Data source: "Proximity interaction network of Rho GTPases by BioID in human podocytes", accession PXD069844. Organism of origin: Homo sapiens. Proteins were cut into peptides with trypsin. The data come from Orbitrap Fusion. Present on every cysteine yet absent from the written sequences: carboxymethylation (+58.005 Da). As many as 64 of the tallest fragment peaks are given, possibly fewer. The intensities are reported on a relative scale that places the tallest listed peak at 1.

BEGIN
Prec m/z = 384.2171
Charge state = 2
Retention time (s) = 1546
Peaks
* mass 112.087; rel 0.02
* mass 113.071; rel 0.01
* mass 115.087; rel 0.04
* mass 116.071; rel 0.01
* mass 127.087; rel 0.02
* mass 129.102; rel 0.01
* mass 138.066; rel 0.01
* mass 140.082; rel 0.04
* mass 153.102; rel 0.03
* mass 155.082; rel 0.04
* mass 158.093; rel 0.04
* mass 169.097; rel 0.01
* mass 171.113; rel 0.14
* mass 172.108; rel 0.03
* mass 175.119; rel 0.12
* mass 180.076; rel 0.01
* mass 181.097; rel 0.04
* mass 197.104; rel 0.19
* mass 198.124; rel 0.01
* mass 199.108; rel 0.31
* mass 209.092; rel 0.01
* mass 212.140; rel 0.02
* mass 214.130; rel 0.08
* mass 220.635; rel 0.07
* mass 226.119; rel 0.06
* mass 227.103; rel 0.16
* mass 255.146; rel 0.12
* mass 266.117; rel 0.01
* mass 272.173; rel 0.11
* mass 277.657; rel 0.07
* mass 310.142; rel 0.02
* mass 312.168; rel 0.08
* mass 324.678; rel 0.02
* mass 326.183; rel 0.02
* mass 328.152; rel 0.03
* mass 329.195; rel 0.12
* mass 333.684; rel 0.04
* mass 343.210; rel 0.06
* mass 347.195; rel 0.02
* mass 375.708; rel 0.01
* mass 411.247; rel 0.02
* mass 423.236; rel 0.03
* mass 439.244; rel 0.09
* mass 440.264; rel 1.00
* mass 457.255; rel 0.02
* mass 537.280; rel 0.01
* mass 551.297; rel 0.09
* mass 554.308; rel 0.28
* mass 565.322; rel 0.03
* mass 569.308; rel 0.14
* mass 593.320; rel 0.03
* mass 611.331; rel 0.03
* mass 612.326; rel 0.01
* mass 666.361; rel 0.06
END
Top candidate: RGPQPGR
Reliability: 0.95
Modifications: none
Chemical formula: C31H54N14O9
Explained intensity: 30%
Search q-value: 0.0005
Measured neutral mass: 766.420 Da
Fragment assignments:
175.12,y1 +R
329.20,y3 +PG
457.26,y4 +Q
554.31,y5 +P
277.66,y5²⁺
611.33,y6 +G
214.13,b2 +RG
439.24,b4 +PQ
593.32,b6 +PG
158.09,y1-NH3
312.17,y3-NH3
537.28,y5-NH3
197.10,b2-NH3
411.25,a4
565.32,a6
375.71,p-NH3²⁺
112.09,immonium R-NH3